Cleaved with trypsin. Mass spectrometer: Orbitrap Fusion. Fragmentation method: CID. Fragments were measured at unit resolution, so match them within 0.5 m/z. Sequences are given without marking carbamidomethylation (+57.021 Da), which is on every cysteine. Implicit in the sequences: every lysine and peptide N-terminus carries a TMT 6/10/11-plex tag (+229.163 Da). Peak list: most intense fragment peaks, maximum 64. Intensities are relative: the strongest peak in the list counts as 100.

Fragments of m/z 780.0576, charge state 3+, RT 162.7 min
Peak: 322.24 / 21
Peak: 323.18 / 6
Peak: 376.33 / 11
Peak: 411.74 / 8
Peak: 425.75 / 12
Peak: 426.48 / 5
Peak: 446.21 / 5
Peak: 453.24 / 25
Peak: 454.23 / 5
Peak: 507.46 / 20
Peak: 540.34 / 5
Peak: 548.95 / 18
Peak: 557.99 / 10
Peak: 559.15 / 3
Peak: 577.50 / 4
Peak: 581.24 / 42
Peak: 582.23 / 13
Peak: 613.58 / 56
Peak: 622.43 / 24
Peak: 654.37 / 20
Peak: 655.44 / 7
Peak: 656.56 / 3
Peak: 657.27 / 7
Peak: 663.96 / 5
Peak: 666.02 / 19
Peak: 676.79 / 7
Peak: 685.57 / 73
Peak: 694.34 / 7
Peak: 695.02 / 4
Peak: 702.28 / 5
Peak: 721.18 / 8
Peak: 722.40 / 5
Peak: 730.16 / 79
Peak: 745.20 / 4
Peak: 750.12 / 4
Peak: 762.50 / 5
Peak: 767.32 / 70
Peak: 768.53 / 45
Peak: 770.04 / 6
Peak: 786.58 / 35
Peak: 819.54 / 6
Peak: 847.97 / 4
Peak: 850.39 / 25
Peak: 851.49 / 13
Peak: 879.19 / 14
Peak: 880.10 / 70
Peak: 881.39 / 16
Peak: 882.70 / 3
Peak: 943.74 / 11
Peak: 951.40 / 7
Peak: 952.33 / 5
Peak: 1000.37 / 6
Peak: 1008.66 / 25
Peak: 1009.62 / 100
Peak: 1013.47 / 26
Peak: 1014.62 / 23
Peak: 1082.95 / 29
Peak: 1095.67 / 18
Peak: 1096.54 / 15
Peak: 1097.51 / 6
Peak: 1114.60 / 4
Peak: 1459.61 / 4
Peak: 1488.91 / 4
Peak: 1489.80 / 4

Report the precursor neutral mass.
With 1.00728 as the proton mass, (m/z − 1.00728) × 3 = 2337.151 Da.

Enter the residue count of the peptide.
Number of residues: 17.

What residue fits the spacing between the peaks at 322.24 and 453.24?
The distance between the peaks is 131.00, which fits the residue mass of methionine (M), 131.04.

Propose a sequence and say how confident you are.
1. YFNPVYTESGALWQMFR, 99%

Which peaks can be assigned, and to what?
y2 at 322.24 | b4^2 at 376.33 | b5^2 at 425.75 | y3 at 453.24 | y3 iso1 at 454.23 | b6^2 at 507.46 | b2 at 540.34 | b7^2 at 557.99 | y4 at 581.24 | y4 iso1 at 582.23 | b8^2 at 622.43 | b3 at 654.37 | b3 iso1 at 655.44 | b9^2 at 666.02 | b10-H2O^2 at 685.57 | b10^2 at 694.34 | b11^2 at 730.16 | y5 at 767.32 | b12^2 at 786.58 | b5 at 850.39 | b5 iso1 at 851.49 | b13^2 at 879.19 | b14^2 at 943.74 | y7 at 951.40 | y7 iso1 at 952.33 | b6 at 1013.47 | b16^2 at 1082.95 | y9 at 1095.67 | b7 at 1114.60

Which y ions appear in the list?
y2, y3, y4, y5, y7 and y9.

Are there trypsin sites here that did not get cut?
No, none.

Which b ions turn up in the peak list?
b2, b3, b4, b5, b6, b7, b8, b9, b10, b11, b12, b13, b14 and b16.

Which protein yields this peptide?
Lysophosphatidylcholine acyltransferase 2 (PAPYR_711, A0ABQ8UU98), residues 244 to 260.